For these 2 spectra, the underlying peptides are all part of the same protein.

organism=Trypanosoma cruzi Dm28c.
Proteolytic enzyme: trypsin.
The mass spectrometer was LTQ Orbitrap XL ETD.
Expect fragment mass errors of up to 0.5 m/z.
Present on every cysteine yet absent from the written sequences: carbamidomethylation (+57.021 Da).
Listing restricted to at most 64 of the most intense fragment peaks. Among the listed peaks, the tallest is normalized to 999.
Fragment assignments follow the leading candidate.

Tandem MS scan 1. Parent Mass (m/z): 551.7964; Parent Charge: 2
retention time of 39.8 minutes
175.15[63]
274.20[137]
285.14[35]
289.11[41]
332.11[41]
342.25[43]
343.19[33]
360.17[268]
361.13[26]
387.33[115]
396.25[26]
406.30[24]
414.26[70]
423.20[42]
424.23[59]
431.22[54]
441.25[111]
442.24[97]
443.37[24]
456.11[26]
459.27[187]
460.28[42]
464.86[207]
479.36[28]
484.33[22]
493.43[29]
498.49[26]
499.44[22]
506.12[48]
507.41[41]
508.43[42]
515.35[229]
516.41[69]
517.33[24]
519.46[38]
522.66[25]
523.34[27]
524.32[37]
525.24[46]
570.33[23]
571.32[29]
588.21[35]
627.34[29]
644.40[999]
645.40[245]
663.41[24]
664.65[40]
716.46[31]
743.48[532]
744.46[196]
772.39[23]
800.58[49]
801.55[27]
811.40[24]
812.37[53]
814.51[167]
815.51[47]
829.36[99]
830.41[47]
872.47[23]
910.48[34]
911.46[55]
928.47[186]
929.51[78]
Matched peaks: y5 at 644.40 | y6 at 743.48 | b4 at 360.17 | y5 13C at 645.40 | y4 at 515.35 | y8++ at 464.86 | y6 13C at 744.46 | b5 at 459.27 | b9 or y8 at 928.47 | y7 at 814.51 | y2 at 274.20 | y3 at 387.33 | b5-H2O at 441.25 | b8 at 829.36 | y4 13C at 516.41 | a5 at 431.22 | b8-NH3 at 812.37 | y7 13C at 815.51 | b8 13C at 830.41 | b4-H2O at 342.25 | b5 13C at 460.28 | b3 at 289.11 | a4 at 332.11 | b6 at 588.21 | b7 at 716.46 | y5-NH3 at 627.34 | b6-NH3 at 571.32 | b4 13C at 361.13 | b8-H2O at 811.40 | b6-H2O at 570.33
Plausible peptides:
1) SSNAVEQLVR (0.99)

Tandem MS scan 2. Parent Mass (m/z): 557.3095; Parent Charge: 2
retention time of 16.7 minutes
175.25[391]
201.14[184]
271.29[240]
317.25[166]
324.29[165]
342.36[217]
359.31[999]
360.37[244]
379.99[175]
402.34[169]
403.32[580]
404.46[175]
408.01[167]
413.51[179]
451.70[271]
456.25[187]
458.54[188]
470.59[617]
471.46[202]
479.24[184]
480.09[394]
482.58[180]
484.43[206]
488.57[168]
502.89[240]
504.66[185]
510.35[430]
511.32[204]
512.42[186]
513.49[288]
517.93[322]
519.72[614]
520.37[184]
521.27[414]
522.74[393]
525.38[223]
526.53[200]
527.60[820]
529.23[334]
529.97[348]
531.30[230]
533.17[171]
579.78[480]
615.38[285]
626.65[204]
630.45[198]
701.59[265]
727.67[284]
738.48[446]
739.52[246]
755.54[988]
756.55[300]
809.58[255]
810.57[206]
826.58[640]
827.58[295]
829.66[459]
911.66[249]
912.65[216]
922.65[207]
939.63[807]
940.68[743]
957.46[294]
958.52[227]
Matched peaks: y3 at 359.31 | b7 at 755.54 | b9 at 939.63 | b8 at 826.58 | b9++ or y9-H2O++ at 470.59 | y8 at 829.66 | b7-NH3 at 738.48 | y1 at 175.25 | b7 13C at 756.55 | b8 13C at 827.58 | y7 at 701.59 | b8-NH3 at 809.58 | a9 at 911.66 | b7-NH3 13C at 739.52 | y3 13C at 360.37 | y2-NH3 or y5-H2O++ at 271.29 | y3-NH3 or y7-H2O++ at 342.36 | b9-NH3 at 922.65 | b4 at 484.43 | y6 at 630.45
Plausible peptides:
1) RQQAAAEALR (0.99)

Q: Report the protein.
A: Uncharacterized protein (TCDM_04668, V5BG30).

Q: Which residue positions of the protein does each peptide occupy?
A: RQQAAAEALR (29-38), SSNAVEQLVR (331-340).

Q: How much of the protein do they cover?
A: Coverage 6% (20/357 residues).